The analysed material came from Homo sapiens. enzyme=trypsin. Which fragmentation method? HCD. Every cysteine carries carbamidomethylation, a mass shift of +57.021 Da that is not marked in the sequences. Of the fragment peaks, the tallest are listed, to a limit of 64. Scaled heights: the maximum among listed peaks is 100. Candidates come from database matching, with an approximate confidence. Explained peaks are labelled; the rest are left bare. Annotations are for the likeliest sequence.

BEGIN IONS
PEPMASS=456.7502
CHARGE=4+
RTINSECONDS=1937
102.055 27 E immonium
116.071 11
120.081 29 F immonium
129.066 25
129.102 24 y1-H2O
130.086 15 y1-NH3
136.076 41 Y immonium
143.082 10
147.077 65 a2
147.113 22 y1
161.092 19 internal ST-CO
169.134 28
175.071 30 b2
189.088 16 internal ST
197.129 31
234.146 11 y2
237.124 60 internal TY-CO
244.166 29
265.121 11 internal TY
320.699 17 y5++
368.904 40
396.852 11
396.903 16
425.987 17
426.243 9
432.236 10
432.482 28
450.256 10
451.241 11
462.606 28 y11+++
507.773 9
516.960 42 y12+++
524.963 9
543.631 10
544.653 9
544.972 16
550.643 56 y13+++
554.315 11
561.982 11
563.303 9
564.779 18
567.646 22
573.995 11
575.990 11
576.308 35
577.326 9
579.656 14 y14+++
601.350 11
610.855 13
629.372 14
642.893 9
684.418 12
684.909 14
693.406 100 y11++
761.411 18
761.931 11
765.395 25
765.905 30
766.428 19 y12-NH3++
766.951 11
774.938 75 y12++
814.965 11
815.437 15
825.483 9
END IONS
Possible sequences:
  SSTYTLRVFELRHSK	0.99
Modifications: none | Formula: C81H130N24O24 | Monoisotopic mass: 1822.9690 Da | Matched intensity: 51% | Backbone bonds with an ion: 7 of 14 | Source protein: Receptor-type tyrosine-protein phosphatase C (PTPRC, P08575) | Protein positions: 1096-1110 | Protein's organism: Homo sapiens | Measured neutral mass: 1822.972 Da | Residues whose order the peaks leave open: T5-E10, L11-H13